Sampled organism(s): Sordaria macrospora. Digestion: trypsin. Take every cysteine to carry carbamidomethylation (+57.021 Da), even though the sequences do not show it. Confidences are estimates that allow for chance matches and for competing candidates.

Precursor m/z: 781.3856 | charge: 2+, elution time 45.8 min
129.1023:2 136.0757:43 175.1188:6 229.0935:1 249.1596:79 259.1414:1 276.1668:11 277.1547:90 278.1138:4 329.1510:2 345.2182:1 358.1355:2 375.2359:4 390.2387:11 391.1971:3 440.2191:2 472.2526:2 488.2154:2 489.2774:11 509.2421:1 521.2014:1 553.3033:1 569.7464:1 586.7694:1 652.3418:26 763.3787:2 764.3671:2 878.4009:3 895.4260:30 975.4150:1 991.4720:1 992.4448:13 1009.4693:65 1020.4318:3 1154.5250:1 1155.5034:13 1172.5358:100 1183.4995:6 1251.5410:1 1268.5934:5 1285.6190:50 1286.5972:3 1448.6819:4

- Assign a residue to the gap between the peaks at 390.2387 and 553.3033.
  A difference of 163.0646 is observed; it matches tyrosine (Y), residue mass 163.0633.

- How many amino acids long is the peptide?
  12 residues long.

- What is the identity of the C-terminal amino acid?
  R, arginine.

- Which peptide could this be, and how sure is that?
  - LYIYNNEYNVTR	near certain

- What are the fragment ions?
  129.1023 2 n/a
136.0757 43 Y immonium
175.1188 6 y1
229.0935 1 int(NN)
249.1596 79 a2
259.1414 1 b2-H2O
276.1668 11 y2
277.1547 90 b2
278.1138 4 int(YN)
329.1510 2 n/a
345.2182 1 n/a
358.1355 2 int(NNE)
375.2359 4 y3
390.2387 11 b3
391.1971 3 y6 2+
440.2191 2 int(YIY)
472.2526 2 y4-NH3
488.2154 2 n/a
489.2774 11 y4
509.2421 1 n/a
521.2014 1 int(YNNE)
553.3033 1 b4
569.7464 1 n/a
586.7694 1 y9 2+
652.3418 26 y5
763.3787 2 b6-H2O
764.3671 2 b6-NH3
878.4009 3 y7-NH3
895.4260 30 y7
975.4150 1 n/a
991.4720 1 n/a
992.4448 13 y8-NH3
1009.4693 65 y8
1020.4318 3 n/a
1154.5250 1 y9-H2O
1155.5034 13 y9-NH3
1172.5358 100 y9
1183.4995 6 n/a
1251.5410 1 n/a
1268.5934 5 b10-H2O
1285.6190 50 y10
1286.5972 3 b10
1448.6819 4 y11